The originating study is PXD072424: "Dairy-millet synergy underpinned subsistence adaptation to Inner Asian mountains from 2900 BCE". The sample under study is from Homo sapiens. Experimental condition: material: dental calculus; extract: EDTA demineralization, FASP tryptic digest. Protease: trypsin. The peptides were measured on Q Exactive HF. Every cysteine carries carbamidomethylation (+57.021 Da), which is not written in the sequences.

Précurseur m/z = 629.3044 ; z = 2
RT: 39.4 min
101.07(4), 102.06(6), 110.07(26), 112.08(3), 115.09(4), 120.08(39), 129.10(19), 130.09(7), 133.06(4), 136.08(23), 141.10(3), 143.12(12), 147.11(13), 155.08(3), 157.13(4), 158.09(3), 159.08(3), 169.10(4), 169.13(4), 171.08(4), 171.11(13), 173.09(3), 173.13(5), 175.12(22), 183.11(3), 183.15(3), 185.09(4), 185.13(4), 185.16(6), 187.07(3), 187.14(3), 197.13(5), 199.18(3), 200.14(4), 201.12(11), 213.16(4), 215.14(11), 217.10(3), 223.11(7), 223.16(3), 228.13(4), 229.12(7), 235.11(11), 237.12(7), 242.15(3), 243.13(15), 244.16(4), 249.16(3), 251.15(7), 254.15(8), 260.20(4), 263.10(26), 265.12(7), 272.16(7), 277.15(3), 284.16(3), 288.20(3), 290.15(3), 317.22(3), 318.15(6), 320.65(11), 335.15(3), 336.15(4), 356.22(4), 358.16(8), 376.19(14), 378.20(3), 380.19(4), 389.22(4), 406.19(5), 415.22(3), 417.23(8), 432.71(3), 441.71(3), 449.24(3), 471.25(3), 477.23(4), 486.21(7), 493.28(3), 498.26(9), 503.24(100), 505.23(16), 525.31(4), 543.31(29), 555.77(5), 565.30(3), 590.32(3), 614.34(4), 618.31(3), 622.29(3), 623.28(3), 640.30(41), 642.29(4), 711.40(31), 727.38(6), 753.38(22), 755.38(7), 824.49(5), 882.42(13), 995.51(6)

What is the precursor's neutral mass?
Applying (m/z − 1.00728) × 2 yields 1256.594 Da.

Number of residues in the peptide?
10 amino acid residues.

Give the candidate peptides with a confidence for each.
FDLELHPACR (confidence 0.99)

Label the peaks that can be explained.
y1 175.12 | y2 335.15 | y3 406.19 | y4 503.24 | y5 640.30 | y5++ 320.65 | y6 753.38 | y7 882.42 | y7++ 441.71 | y8 995.51 | y8++ 498.26 | y9++ 555.77 | b2 263.10 | b3 376.19 | b4 505.23 | b5 618.31 | b6 755.38 | y1-NH3 158.09 | y4-NH3 486.21 | y5-NH3 623.28 | y7-H2O++ 432.71 | a2 235.11 | a4 477.23 | a5 590.32 | a6 727.38 | internal-PA-CO 141.10 | internal-PA 169.10 | internal-DL-CO 201.12 | internal-LE-CO 215.14 | internal-LH-CO 223.16 | internal-DL 229.12 | internal-LE 243.13 | internal-LH 251.15 | internal-LEL 356.22 | internal-DLE 358.16 | internal-ELH 380.19 | internal-DLEL 471.25 | imm(E) 102.06 | imm(H) 110.07 | imm(F) 120.08

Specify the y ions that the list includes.
y1, y2, y3, y4, y5, y6, y7, y8 and y9.

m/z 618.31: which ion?
The peak at m/z 618.31 is b5: the first 5 residues (FDLEL), charge 1+.

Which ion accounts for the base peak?
m/z 503.24: y4, the last 4 residues (PACR), charge 1+.

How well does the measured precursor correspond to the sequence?
theoretical_mz=629.3059; error=-2.3 ppm.